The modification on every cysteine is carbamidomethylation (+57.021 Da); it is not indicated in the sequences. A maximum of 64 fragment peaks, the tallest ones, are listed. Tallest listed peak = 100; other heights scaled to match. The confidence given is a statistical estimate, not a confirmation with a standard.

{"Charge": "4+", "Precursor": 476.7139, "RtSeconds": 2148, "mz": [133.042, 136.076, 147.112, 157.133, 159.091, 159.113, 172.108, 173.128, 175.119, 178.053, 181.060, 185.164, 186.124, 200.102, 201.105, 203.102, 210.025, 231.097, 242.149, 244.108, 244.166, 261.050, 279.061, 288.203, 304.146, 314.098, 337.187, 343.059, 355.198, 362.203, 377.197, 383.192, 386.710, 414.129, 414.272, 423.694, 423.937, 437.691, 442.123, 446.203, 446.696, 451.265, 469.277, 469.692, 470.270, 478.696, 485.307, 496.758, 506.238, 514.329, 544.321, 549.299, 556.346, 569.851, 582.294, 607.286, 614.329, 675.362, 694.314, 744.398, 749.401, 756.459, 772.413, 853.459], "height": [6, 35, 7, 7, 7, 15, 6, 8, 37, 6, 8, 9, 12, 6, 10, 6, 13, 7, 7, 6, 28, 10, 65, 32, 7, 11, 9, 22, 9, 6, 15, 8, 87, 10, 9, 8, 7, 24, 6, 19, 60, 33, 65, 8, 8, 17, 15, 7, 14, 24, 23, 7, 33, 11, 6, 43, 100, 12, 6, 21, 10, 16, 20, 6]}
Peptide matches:
1) SVCQNCYGWSLAHGHK - 0.90
Chemical formula: C81H118N26O24S2
Theoretical neutral mass: 1902.8254 Da
Precursor error: +0.6 ppm
Bonds covered: 4 of 15
Protein: DNA-directed RNA polymerase subunit beta' (rpoC2, P73334)
Residues: 291-306
Protein's organism: Synechocystis sp.
Order taken from the database: S1-Y7, G8-W9, S10-L11, A12-H15
Ion assignments: 136.076 -> imm Y | 159.113 -> a2 | 749.401 -> y7 | 147.112 -> y1 | 496.758 -> y9²⁺ | 549.299 -> y5 | 159.091 -> imm W | 133.042 -> imm C(cam)

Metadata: Derived from Synechocystis sp. PCC 6803 substr. GT-S. The study aims to model the structure of the cyanobacterial phycobilisome core and its coupling to the photosystems. Isolated phycobilisome core preparations were cross-linked with an isotope-coded cross-linker, and the cross-links were identified by mass spectrometry. The cross-link restraints were combined with homology modeling. The protease used was trypsin. The instrument used was Q Exactive HF.